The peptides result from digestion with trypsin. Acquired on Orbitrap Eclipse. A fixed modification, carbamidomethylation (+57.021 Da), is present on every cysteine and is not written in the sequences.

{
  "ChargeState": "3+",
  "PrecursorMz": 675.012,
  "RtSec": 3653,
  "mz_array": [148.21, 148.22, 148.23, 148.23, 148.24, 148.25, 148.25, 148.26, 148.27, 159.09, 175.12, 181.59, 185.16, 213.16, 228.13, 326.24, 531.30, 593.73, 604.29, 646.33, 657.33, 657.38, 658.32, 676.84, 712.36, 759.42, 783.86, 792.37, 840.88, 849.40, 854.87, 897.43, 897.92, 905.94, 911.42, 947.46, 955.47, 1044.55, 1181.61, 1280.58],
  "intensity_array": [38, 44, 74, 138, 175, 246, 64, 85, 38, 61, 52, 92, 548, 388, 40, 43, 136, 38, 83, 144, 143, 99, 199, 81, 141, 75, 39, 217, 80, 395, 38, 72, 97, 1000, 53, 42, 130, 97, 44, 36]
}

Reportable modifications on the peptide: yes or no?
No, none to report.

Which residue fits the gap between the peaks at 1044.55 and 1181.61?
gap=137.06; residue=histidine (H); residue mass=137.06

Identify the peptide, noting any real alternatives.
LVINCAGNHGDLIDGLWR
Confidence: 99%

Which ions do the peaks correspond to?
mz,ion
905.94,y16++
185.16,a2
849.40,y15++
213.16,b2
792.37,y14++
646.33,y5
712.36,y13++
531.30,y4
955.47,y17++
897.92,y16-NH3++ 13C
1044.55,y9
604.29,y16+++
676.84,y12++
840.88,y15-NH3++
759.42,y6
897.43,y16-NH3++
159.09,immonium W
175.12,y1
1181.61,y10
326.24,b3
228.13,int(IN)
783.86,y14-NH3++